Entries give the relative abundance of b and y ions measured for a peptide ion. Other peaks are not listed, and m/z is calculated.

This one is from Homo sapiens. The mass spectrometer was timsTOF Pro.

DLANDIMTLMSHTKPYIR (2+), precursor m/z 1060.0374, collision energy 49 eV
(229.118 587) = b2
(300.155 999) = b3
(414.198 729) = b4
(451.266 476) = y3
(529.225 159) = b5
(548.319 809) = y4
(642.309 523) = b6
(676.414 174) = y5
(777.462 491) = y6
(987.482 396) = b9
(1001.553 349) = y8
(1132.593 428) = y9
(1245.677 396) = y10

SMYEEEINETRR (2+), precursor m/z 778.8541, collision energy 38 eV
(219.080 101) = b2
(382.143 656) = b3
(432.268 999) = y3
(511.186 474) = b4
(561.310 424) = y4
(640.228 101) = b5
(675.353 252) = y5
(769.271 232) = b6
(788.437 484) = y6
(882.355 101) = b7
(917.480 272) = y7
(1046.522 232) = y8
(1125.440 252) = b9
(1338.628 383) = y10
(1382.589 585) = b11

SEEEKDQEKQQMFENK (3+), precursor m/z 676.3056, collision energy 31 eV
(390.198 732) = y3
(462.716 511) = y7²⁺
(475.167 116) = b4
(537.267 604) = y4
(668.307 302) = y5
(712.827 999) = y11²⁺
(796.366 314) = y6
(883.881 523) = b14²⁺
(905.917 999) = y14²⁺
(940.902 256) = b15²⁺
(970.439 314) = y15²⁺
(1052.519 337) = y8

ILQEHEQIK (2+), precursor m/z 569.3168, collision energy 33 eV
(260.197 889) = y2
(355.234 329) = b3
(388.255 487) = y3
(484.277 658) = b4
(517.298 779) = y4
(621.336 317) = b5
(654.357 755) = y5
(750.378 840) = b6
(783.400 962) = y6
(878.437 512) = b7
(911.458 999) = y7
(1024.542 548) = y8

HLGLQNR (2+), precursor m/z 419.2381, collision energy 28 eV
(251.150 221) = b2
(289.162 175) = y2
(308.172 194) = b3
(417.220 27) = y3
(421.256 121) = b4
(530.305 67) = y4
(549.314 121) = b5
(587.326 999) = y5
(700.410 487) = y6

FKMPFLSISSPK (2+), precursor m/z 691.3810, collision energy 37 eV
(244.166 516) = y2
(276.171 581) = b2
(331.198 319) = y3
(407.211 655) = b3
(418.230 729) = y4
(504.264 172) = b4
(531.314 410) = y5
(618.346 532) = y6
(731.430 827) = y7
(764.416 434) = b6
(851.448 401) = b7
(878.498 82) = y8
(964.532 180) = b8
(975.551 999) = y9
(1051.564 172) = b9
(1106.591 434) = y10

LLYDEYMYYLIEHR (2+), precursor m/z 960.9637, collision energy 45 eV
(227.175 911) = b2
(312.178 893) = y2
(390.239 362) = b3
(441.220 973) = y3
(505.266 557) = b4
(554.305 672) = y4
(634.308 495) = b5
(667.389 999) = y5
(797.372 424) = b6
(830.452 486) = y6
(928.412 513) = b7
(993.515 433) = y7
(1091.475 212) = b8
(1124.556 292) = y8
(1287.619 248) = y9
(1480.707 354) = b11
(1531.689 88) = y11

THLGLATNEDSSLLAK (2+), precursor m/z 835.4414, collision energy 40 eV
(239.114 623) = b2
(352.198 623) = b3
(409.219 298) = b4
(522.303 999) = b5
(531.350 636) = y5
(593.341 272) = b6
(618.382 467) = y6
(694.388 272) = b7
(733.409 350) = y7
(808.431 130) = b8
(937.474 272) = b9
(1077.542 428) = y10
(1139.533 454) = b11
(1148.579 156) = y11
(1318.685 130) = y13

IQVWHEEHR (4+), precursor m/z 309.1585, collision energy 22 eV
(312.178 999) = y2
(341.218 306) = b3
(354.165 979) = y5²⁺
(397.203 406) = b6²⁺
(441.220 360) = y3
(570.263 826) = y4
(707.322 353) = y5
(893.401 240) = y6

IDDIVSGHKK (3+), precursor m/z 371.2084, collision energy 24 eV
(229.118 438) = b2
(275.208 508) = y2
(344.145 473) = b3
(412.267 605) = y3
(469.288 350) = y4
(499.767 657) = y9²⁺
(556.320 754) = y5
(655.389 999) = y6
(768.473 272) = y7

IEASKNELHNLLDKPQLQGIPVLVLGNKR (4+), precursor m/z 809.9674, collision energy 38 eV
(474.278 110) = y4
(498.322 692) = y9²⁺
(554.864 121) = y10²⁺
(568.788 549) = b10²⁺
(587.362 648) = y5
(625.330 999) = b11²⁺
(643.341 362) = b6
(681.872 505) = b12²⁺
(686.431 494) = y6
(739.386 922) = b13²⁺
(772.384 307) = b7
(799.515 527) = y7
(803.433 911) = b14²⁺
(898.583 230) = y8
(995.636 549) = y9
(1276.216 165) = b23²⁺

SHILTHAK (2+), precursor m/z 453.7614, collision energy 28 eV
(225.098 999) = b2
(338.182 420) = b3
(355.209 655) = y3
(456.257 331) = y4
(552.314 200) = b5
(569.341 613) = y5
(682.425 599) = y6
(760.410 200) = b7

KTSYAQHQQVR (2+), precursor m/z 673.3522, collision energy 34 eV
(230.150 313) = b2
(274.187 170) = y2
(317.182 333) = b3
(402.246 653) = y3
(480.245 196) = b4
(530.305 999) = y4
(551.282 411) = b5
(667.363 914) = y5
(679.341 65) = b6
(795.422 718) = y6
(816.400 548) = b7
(866.459 999) = y7
(944.458 72) = b8
(1029.522 438) = y8
(1072.517 340) = b9
(1116.554 222) = y9
(1171.585 157) = b10
(1217.602 78) = y10